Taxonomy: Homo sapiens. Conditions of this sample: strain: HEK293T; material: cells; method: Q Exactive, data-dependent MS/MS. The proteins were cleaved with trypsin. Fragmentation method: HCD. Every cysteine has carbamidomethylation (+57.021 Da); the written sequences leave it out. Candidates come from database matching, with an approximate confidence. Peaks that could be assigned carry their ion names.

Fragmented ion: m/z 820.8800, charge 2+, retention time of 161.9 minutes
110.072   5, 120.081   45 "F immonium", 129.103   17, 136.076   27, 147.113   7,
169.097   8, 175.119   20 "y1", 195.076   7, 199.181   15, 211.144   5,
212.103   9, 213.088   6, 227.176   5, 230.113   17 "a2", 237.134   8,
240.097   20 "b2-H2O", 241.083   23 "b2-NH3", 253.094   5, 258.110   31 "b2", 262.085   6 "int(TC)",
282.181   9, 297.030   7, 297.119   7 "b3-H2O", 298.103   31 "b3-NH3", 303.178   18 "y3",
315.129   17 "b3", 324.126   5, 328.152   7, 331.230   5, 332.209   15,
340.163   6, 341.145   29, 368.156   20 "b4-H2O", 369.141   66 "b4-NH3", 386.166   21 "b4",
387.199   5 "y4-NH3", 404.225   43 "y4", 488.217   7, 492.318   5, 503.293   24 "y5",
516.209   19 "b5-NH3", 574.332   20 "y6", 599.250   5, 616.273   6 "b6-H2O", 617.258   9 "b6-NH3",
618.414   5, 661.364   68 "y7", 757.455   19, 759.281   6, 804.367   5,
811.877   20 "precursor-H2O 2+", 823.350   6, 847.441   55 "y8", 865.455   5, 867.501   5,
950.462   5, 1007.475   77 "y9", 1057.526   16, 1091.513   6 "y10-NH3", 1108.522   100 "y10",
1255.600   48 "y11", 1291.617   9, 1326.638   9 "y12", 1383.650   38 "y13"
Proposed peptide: QEGAFTCWSAVTGAR [very high]
Chemical formula: C70H105N21O23S; Mass error: +2.5 ppm; Bonds covered: 12 of 14; Protein's organism: Homo sapiens; Order taken from the database: Q1-E2, G13-A14